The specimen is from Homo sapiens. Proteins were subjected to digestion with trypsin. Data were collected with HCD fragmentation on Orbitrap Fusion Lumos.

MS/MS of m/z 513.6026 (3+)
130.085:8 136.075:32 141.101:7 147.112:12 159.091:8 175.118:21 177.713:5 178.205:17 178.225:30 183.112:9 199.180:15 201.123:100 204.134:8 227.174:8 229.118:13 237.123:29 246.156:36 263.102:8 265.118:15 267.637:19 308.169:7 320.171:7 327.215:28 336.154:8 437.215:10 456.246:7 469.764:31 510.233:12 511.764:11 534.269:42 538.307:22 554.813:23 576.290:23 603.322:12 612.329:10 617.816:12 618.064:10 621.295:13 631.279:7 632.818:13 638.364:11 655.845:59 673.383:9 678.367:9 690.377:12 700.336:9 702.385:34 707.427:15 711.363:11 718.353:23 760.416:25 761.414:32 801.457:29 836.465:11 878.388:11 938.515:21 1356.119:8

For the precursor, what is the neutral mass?
With 1.00728 as the proton mass, (m/z − 1.00728) × 3 = 1537.786 Da.

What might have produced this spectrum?
DLSDGIHVVK(+114.04)DAR
Match confidence: very high, 99%

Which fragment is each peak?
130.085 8 ?
136.075 32 ?
141.101 7 ?
147.112 12 ?
159.091 8 ?
175.118 21 y1
177.713 5 ?
178.205 17 ?
178.225 30 ?
183.112 9 ?
199.180 15 ?
201.123 100 a2
204.134 8 ?
227.174 8 ?
229.118 13 b2
237.123 29 ?
246.156 36 y2
263.102 8 ?
265.118 15 ?
267.637 19 ?
308.169 7 internal GIH
320.171 7 ?
327.215 28 ?
336.154 8 ?
437.215 10 ?
456.246 7 ?
469.764 31 y7++
510.233 12 ?
511.764 11 ?
534.269 42 ?
538.307 22 ?
554.813 23 y9++
576.290 23 ?
603.322 12 y4
612.329 10 y10++
617.816 12 ?
618.064 10 ?
621.295 13 ?
631.279 7 ?
632.818 13 ?
638.364 11 ?
655.845 59 y11++
673.383 9 ?
678.367 9 ?
690.377 12 ?
700.336 9 ?
702.385 34 y5
707.427 15 ?
711.363 11 ?
718.353 23 ?
760.416 25 ?
761.414 32 ?
801.457 29 y6
836.465 11 ?
878.388 11 ?
938.515 21 y7
1356.119 8 ?